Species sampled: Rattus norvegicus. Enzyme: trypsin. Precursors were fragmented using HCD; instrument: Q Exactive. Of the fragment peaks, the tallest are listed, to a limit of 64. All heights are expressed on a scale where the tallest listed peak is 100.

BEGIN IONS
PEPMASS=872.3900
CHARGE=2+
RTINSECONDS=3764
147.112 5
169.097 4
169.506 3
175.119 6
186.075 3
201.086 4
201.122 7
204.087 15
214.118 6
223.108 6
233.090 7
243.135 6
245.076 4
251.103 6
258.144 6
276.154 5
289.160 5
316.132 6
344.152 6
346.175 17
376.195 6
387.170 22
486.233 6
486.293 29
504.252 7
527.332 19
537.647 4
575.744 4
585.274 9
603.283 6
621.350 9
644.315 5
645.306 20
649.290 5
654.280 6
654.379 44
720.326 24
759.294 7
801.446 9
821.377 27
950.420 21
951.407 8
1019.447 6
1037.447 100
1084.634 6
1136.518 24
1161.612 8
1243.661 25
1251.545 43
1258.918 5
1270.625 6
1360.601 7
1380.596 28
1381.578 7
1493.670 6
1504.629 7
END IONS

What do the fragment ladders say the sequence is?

The precursor has m/z 872.3900 and charge 2+, which gives a neutral mass of 1742.765 Da.

y-ion ladder, read starting at the C-terminus, from H2O plus a proton (19.018):
y1 175.119: +156.101 = R
y2 289.160: +114.041 = N
y3 376.195: +87.035 = S
y4 504.252: +128.057 = Q
y6 720.326: +216.074 = possibly C + L/I, or D + T, or E + S
y7 821.377: +101.051 = T
y8 950.420: +129.043 = E
y9 1037.447: +87.027 = S
y10 1136.518: +99.071 = V
y11 1251.545: +115.027 = D
y12 1380.596: +129.051 = E
y13 1493.670: +113.074 = L/I
Spacing between the final y ion and MH+: 250.10 = possibly S + Y

Together the steps give <250.10>LEDVSET<216.074>QSNR, with each open stretch written as its mass. L = Leu or Ile.

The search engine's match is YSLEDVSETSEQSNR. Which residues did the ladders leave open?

YS accounts for the 250.10 gap (calc. 250.095).
SE accounts for the 216.074 gap (calc. 216.075).
Its calculated mass is 1742.760 Da, and the precursor gives 1742.765.

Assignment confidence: 0.99
Fragment matches:
* 175.12 = y1
* 289.16 = y2
* 376.20 = y3
* 504.25 = y4
* 720.33 = y6
* 821.38 = y7
* 950.42 = y8
* 1037.45 = y9
* 1136.52 = y10
* 1251.55 = y11
* 1380.60 = y12
* 1493.67 = y13
* 251.10 = b2
* 1019.45 = y9-H2O
* 233.09 = b2-H2O
* 346.18 = b3-H2O
* 223.11 = a2
* 201.12 = int SL
* 243.14 = int LE
* 245.08 = int ED